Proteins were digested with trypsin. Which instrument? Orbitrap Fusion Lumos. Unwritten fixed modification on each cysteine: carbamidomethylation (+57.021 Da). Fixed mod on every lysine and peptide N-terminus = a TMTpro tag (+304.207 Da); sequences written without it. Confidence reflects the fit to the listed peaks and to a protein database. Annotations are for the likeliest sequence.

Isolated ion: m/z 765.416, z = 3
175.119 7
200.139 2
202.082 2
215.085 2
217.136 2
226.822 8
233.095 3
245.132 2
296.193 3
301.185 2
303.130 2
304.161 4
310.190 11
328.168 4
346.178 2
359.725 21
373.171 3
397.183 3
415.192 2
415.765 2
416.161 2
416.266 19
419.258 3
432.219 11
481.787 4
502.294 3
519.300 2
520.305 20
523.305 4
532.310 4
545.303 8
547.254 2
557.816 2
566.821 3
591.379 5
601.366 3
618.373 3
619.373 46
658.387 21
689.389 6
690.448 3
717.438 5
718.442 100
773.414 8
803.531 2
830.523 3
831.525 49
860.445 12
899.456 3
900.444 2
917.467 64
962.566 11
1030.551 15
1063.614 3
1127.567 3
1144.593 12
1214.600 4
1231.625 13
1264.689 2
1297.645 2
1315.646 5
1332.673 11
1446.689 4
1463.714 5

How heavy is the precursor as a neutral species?
That works out to 2293.226 Da: (m/z − 1.00728) × 3.

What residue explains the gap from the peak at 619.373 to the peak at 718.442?
It works out to 99.069, which fits valine (V) (residue mass 99.068).

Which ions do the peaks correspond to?
175.119 is y1 | 304.161 is y2 | 432.219 is y3 | 545.303 is y4 | 658.387 is y5 | 773.414 is y6 | 860.445 is y7 | 917.467 is y8 | 1030.551 is y9 | 1144.593 is y10 | 1231.625 is y11 | 1332.673 is y12 | 1463.714 is y13 | 419.258 is b1 | 520.305 is b2 | 619.373 is b3 | 718.442 is b4 | 831.525 is b5 | 962.566 is b6 | 1063.614 is b7 | 1264.689 is b9 | 415.192 is y3-NH3 | 899.456 is y8-H2O | 900.444 is y8-NH3 | 1127.567 is y10-NH3 | 1214.600 is y11-NH3 | 1315.646 is y12-NH3 | 1446.689 is y13-NH3 | 502.294 is b2-H2O | 601.366 is b3-H2O | 591.379 is a3 | 690.448 is a4 | 803.531 is a5 | 202.082 is int(SN) | 215.085 is int(MT-H2O) | 217.136 is int(IM-CO) | 233.095 is int(MT) | 245.132 is int(IM) | 303.130 is int(TSN) | 328.168 is int(IMT-H2O) | 346.178 is int(IMT) | 373.171 is int(LGSD)

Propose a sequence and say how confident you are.
NTVVIMTSNLGSDLIQER [very high]

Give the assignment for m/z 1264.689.
The peak at m/z 1264.689 belongs to b9, i.e. the first 9 residues (NTVVIMTSN), charge 1+.

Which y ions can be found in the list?
y1, y2, y3, y4, y5, y6, y7, y8, y9, y10, y11, y12 and y13.